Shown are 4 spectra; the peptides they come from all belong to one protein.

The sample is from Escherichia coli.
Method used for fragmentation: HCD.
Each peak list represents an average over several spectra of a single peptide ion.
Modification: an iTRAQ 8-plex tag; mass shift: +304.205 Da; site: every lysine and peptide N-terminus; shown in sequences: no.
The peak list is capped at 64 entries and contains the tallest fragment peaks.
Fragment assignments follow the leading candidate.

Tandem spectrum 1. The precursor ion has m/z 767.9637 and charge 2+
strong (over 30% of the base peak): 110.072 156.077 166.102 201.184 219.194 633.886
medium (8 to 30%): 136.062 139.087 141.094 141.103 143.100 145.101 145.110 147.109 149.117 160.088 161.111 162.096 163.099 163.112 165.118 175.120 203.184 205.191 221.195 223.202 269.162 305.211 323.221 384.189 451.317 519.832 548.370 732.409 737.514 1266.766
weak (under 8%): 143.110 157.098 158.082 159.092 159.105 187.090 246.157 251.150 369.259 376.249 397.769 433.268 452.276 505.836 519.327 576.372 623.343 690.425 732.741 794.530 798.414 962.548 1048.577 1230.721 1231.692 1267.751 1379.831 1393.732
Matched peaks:
ion	m/z
y1	156.077
y2	269.162
y3	384.189
y7	798.414
b1	737.514
b2	794.530
b4^2+	519.832
b5^2+	576.372
b6	1266.766
b6^2+	633.886
b7	1379.831
b7^2+	690.425
y2-H2O	251.150
immonium H	110.072
tag ion	305.211
b6 isotope	1267.751
Best hit: KGPFIDLH
How sure: high, 99%

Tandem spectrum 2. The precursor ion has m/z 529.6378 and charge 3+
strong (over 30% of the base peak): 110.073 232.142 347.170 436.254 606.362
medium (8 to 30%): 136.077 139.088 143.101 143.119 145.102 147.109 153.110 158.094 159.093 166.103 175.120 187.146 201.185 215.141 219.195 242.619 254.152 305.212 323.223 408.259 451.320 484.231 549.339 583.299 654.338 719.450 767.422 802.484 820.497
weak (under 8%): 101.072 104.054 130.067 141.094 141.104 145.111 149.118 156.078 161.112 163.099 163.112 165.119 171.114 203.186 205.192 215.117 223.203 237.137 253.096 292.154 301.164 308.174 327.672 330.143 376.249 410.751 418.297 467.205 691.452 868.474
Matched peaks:
ion	m/z
y1	175.120
y2	232.142
y3	347.170
y4	484.231
y4^2+	242.619
y5	583.299
y5^2+	292.154
y6	654.338
y6^2+	327.672
y7	767.422
y8	868.474
b1	436.254
b2	549.339
b3	606.362
b4	719.450
b5	820.497
y1-NH3	158.094
y2-NH3	215.117
y3-NH3	330.143
y4-NH3	467.205
b5-H2O	802.484
a1	408.259
a4	691.452
internal IG-CO	143.119
internal IG	171.114
internal LT-CO	187.146
internal LT	215.141
internal VH	237.137
internal HN[+0.9840]	253.096
internal AVH	308.174
immonium M	104.054
immonium H	110.073
tag ion	305.212
Best hit: MIGLTIAVHN[+0.9840]GR
How sure: high, 99%

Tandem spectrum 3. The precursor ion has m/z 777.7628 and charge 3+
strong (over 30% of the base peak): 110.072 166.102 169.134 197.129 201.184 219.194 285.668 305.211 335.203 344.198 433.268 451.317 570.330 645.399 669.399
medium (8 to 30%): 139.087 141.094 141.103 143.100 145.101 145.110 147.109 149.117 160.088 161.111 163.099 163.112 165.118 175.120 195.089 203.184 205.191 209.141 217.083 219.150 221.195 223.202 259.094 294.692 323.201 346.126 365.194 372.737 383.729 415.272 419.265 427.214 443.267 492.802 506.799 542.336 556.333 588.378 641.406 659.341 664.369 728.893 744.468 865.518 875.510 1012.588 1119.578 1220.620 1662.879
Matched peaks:
ion	m/z
y1	451.317
y2	588.378
y2^2+	294.692
y3	645.399
y3^2+	323.201
y4	744.468
y4^2+	372.737
y5	875.510
y7	1119.578
y8	1220.620
y12	1662.879
b1	433.268
b2	570.330
b2^2+	285.668
b3	669.399
b3^2+	335.203
b4^2+	383.729
b5	865.518
b6	1012.588
b6^2+	506.799
b7^2+	556.333
b9^2+	664.369
b10^2+	728.893
a2	542.336
a3	641.406
internal VP-CO	169.134
internal GH	195.089
internal VP	197.129
internal TD	217.083
internal PVF	344.198
internal TDE	346.126
internal VPVF	443.267
internal PVFVTD	659.341
immonium H	110.072
tag ion	305.211
Best hit: QHVPVFVTDEMVGHK
How sure: high, 99%

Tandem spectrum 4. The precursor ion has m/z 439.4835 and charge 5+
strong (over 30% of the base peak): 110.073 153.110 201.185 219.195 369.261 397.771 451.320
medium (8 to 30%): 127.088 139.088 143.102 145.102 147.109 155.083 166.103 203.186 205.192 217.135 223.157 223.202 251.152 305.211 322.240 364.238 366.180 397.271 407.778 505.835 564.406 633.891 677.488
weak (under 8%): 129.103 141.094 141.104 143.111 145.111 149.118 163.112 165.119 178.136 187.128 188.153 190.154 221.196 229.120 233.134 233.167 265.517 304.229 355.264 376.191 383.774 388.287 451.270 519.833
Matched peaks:
ion	m/z
y1	451.320
y2	564.406
y3	677.488
y4^2+	407.778
b1^2+	369.261
b2^2+	397.771
b4^2+	519.833
b6^2+	633.891
internal LHL	364.238
internal DLH	366.180
internal FID	376.191
immonium H	110.073
tag ion	305.211
Best hit: KGPFIDLHLLK
How sure: high, 99%

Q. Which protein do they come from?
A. Small ribosomal subunit protein uS19 (rpsS, P0A7U3).

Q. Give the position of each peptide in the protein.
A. KGPFIDLH (7-14), KGPFIDLHLLK (7-17), MIGLTIAVHNGR (44-55), QHVPVFVTDEMVGHK (56-70).

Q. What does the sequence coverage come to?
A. They cover 38 of 92 residues (41%).